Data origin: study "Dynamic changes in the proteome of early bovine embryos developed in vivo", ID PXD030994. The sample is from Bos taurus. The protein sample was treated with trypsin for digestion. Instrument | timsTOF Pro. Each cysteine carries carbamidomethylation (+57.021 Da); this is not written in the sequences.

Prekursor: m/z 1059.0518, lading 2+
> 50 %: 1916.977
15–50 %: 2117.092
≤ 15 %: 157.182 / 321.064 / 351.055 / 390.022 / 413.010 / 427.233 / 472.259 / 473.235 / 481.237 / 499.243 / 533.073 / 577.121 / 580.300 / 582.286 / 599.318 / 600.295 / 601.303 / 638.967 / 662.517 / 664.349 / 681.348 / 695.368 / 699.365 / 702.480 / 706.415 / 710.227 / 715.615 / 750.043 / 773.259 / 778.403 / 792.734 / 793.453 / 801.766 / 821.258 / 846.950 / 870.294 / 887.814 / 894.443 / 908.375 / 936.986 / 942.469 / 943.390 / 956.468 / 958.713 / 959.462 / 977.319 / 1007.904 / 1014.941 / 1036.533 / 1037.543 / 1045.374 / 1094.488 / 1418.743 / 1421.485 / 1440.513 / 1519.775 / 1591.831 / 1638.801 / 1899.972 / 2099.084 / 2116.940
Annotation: 706.415 y6, 793.453 y7, 1036.533 y9, 1418.743 y12, 1519.775 y13, 1916.977 y17, 699.365 b7, 1899.972 y17-NH3, 580.300 b6-H2O, 681.348 b7-H2O, 778.403 b8-H2O, 2117.092 parent
Rank 1: TVPQTATPVWNESASFLIR, 90%
Mods: none
Formula: C96H149N25O29
Monoisotopic mass: 2116.0953 Da
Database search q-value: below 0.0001
From protein: Extended synaptotagmin-1 (ESYT1, A0AAF6DMB5)
Residues: 849-867
Neutral mass: 2116.089 Da
Residues whose order the peaks leave open: T1-V2, P3-A6, P8-W10, N11-E12, A14-R19